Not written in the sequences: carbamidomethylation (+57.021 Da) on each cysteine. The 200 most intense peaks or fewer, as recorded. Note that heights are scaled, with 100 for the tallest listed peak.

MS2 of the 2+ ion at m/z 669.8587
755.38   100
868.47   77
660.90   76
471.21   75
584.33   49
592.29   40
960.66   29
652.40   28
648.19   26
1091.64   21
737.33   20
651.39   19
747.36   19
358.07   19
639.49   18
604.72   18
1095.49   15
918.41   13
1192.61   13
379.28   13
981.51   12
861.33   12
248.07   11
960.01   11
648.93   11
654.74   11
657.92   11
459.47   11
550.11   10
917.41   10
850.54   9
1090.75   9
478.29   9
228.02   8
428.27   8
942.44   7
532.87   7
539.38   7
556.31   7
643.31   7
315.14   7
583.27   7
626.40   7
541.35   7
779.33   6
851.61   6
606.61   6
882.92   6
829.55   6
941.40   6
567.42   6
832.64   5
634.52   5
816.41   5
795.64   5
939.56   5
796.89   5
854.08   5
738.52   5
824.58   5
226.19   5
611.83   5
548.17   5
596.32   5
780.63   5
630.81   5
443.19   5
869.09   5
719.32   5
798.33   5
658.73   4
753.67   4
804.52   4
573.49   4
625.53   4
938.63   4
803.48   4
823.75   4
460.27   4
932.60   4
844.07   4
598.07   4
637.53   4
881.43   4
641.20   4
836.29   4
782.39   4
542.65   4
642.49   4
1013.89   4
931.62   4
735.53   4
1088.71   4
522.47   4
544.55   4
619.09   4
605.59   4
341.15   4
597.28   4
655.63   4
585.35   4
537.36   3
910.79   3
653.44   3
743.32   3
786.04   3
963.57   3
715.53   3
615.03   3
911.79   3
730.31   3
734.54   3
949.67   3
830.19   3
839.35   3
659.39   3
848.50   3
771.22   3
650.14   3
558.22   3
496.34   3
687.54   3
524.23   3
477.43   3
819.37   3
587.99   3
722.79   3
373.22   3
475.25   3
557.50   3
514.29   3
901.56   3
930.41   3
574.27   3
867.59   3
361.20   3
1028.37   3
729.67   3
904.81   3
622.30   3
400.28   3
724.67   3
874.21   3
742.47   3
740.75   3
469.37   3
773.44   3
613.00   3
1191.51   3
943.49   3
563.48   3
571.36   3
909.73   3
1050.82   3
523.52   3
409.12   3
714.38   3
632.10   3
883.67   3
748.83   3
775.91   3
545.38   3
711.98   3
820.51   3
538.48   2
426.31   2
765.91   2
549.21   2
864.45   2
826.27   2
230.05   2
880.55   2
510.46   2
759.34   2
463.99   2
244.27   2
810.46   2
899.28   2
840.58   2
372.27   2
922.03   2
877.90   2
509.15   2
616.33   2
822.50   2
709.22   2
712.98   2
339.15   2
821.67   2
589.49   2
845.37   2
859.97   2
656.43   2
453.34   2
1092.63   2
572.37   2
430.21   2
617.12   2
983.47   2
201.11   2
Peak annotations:
248.07 y2+
379.28 y3+
478.29 y4+
592.29 y5+
755.38 y6+
868.47 y7+
981.51 y8+
1095.49 y9+
604.72 y10++
358.07 b3+
471.21 b4+
584.33 b5+
747.36 b6+
861.33 b7+
1091.64 b9+
1192.61 b10+
737.33 y6-H2O+
341.15 b3-NH3+
730.31 b6-NH3+
942.44 b8-H2O+
660.90 precursor-H2O++
585.35 b5+ isotope
738.52 y6-H2O+ isotope
1092.63 b9+ isotope
Putative peptide: (carb)-SLNLLYNVMTK [90%]
Chemical formula: C59H99N15O18S; Precursor mass error: +1.1 ppm; Explained intensity: 44%; Backbone bonds with an ion: 10 of 10; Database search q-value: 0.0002; Organism: Bacillus subtilis; Neutral mass: 1337.703 Da; Residues the ladder does not order: none

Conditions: The origin of the sample is Bacillus subtilis subsp. subtilis str. 168. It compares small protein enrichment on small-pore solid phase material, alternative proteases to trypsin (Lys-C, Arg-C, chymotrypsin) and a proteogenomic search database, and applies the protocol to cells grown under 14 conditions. Experimental condition: strain: 168 trp+; material: cells; extract: Lys-C digest; method: LTQ Orbitrap Elite, CID. For digestion, trypsin was used. Dissociation method: CID. Fragment tolerance: 0.5 m/z.